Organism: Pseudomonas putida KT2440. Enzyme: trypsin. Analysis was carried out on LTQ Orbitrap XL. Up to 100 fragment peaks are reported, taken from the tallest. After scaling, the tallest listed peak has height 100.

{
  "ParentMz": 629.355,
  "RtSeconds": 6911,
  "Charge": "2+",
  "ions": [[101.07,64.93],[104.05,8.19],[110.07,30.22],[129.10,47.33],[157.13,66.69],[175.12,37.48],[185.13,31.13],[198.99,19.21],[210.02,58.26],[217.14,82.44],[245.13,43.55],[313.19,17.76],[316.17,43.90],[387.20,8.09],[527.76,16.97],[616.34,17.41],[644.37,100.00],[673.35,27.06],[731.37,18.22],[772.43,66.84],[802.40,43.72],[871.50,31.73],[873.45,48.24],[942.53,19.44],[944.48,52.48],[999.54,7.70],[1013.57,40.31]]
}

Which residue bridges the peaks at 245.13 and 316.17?
The gap equals 71.04 and corresponds to alanine (A), which has a residue mass of 71.04.

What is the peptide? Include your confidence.
MLAAVQPLSATR (99%)

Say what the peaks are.
101.07,imm(Q)
104.05,imm(M)
175.12,y1
217.14,a2
245.13,b2
316.17,b3
387.20,b4
644.37,y6
772.43,y7
871.50,y8
942.53,y9
1013.57,y10
Further peaks fit a co-eluting peptide: ALQAAADALDAAR, 2+, precursor 628.83. Ions: b2 185.13, b3 313.19, y6 616.34, y7 731.37, y8 802.40, y9 873.45, y10 944.48